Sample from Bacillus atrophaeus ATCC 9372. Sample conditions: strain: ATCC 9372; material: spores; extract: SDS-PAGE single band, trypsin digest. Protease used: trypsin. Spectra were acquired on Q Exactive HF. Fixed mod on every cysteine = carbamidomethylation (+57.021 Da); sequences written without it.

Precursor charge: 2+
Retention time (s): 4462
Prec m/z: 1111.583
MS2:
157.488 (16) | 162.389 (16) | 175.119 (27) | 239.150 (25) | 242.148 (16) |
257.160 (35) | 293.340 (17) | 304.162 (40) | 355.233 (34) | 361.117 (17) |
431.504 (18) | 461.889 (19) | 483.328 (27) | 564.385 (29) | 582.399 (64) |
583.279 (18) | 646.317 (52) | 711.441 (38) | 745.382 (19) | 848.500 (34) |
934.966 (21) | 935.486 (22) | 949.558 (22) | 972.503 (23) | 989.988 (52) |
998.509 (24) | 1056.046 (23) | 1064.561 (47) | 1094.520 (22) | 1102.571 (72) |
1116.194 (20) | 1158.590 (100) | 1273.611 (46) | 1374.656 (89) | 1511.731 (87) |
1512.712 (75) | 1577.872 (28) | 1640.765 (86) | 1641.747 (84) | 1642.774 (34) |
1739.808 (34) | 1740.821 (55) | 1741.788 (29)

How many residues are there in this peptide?
A total of 18 residues.

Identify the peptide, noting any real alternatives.
- LIQKVEHTDWNLVNVEER (confidence 0.99)

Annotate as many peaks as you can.
175.119 = y1, 304.162 = y2, 646.317 = y5, 745.382 = y6, 972.503 = y8, 1158.590 = y9, 1273.611 = y10, 1374.656 = y11, 1511.731 = y12, 1640.765 = y13, 1739.808 = y14, 998.509 = y16++, 355.233 = b3, 483.328 = b4, 582.399 = b5, 711.441 = b6, 848.500 = b7, 949.558 = b8, 1064.561 = b9, 989.988 = y16-NH3++, 564.385 = b5-H2O, 1102.571 = precursor-H2O++, 242.148 = int(IQ), 257.160 = int(QK), 1740.821 = y14 M+1